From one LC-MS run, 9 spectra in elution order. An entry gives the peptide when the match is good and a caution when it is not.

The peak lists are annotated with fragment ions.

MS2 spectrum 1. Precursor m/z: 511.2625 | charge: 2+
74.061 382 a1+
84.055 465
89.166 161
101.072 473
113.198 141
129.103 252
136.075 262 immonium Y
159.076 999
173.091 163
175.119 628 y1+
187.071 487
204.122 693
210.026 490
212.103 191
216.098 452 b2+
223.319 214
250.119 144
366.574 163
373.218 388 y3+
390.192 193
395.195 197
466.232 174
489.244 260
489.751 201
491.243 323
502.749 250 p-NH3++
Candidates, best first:
1) TNYNRPTR [moderate]

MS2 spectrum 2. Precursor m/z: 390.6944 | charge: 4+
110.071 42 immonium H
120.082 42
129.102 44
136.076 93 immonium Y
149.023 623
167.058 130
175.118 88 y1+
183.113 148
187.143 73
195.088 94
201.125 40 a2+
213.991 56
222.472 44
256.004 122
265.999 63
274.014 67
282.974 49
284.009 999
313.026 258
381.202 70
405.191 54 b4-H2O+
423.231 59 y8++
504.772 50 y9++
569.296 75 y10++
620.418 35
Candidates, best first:
1) EVGHEYGTTTGRPR [high]

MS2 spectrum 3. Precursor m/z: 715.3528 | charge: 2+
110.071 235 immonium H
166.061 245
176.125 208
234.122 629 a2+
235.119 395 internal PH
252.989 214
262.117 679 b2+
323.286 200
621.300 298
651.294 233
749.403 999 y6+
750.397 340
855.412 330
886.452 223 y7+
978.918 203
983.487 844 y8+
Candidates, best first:
1) NFGQPHPEGYRK [high]

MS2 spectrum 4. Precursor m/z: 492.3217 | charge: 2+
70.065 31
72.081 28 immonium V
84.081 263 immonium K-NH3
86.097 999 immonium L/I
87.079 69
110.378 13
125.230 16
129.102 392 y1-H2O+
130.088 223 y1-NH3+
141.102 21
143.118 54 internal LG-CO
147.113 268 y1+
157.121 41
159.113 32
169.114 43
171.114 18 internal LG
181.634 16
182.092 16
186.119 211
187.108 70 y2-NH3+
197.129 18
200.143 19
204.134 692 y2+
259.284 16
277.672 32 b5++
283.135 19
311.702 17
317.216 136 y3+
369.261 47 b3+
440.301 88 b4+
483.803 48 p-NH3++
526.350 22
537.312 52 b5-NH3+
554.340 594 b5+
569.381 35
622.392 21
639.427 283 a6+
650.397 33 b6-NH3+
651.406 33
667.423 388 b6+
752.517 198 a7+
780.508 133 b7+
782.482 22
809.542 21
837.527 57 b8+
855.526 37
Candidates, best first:
1) RVLANLLGK [very high]

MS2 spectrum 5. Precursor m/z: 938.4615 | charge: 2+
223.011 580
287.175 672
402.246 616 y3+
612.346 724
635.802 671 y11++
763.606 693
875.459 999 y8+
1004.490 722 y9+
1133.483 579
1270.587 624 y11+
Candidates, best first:
1) ELSYLHEEGVTTDNLR [high]

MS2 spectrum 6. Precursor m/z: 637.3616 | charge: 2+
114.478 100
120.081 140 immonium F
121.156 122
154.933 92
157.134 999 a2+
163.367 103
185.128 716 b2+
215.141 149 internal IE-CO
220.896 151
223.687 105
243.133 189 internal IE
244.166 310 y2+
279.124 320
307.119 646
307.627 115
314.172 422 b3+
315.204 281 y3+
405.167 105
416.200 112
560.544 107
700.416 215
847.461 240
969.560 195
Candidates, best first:
1) AIELFGTQVAPK [high]

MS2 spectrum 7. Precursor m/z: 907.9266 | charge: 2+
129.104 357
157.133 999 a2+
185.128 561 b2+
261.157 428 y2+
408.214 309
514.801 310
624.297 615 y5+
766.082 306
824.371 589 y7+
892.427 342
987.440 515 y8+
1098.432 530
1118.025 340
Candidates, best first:
1) AIGESLEQYAESEFNK [high]

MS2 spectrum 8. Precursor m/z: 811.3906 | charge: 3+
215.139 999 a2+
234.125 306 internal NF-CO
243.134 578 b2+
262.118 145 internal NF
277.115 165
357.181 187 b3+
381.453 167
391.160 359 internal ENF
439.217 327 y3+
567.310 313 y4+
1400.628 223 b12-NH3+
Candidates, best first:
1) LENFELSQAHTFFWDKYEK [low]

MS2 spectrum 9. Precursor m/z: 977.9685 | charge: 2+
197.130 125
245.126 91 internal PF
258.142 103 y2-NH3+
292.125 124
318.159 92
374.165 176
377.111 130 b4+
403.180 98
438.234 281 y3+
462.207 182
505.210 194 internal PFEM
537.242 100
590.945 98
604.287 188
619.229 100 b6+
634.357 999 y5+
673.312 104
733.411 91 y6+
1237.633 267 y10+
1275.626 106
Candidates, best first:
1) GDM(+15.99)GIEVPFEMVPVYQK [high]

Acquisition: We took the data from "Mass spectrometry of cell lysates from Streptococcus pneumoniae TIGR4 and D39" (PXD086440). Organisms in this study: Streptococcus pneumoniae TIGR4 and Streptococcus pneumoniae D39. Cell lysates of Streptococcus pneumoniae strains TIGR4, a TIGR4 prp deletion mutant and D39 were fractionated by size-exclusion chromatography to identify an unknown protease. Protein bands from SDS-PAGE of the collected fractions were excised and identified by LC-MS/MS. Sample conditions: strain: D39; genotype: wild type; material: cell lysate; extract: size-exclusion fractions 4-5, >10 kDa, SDS-PAGE band. Proteins were subjected to digestion with trypsin. The instrument in this experiment was Q Exactive HF.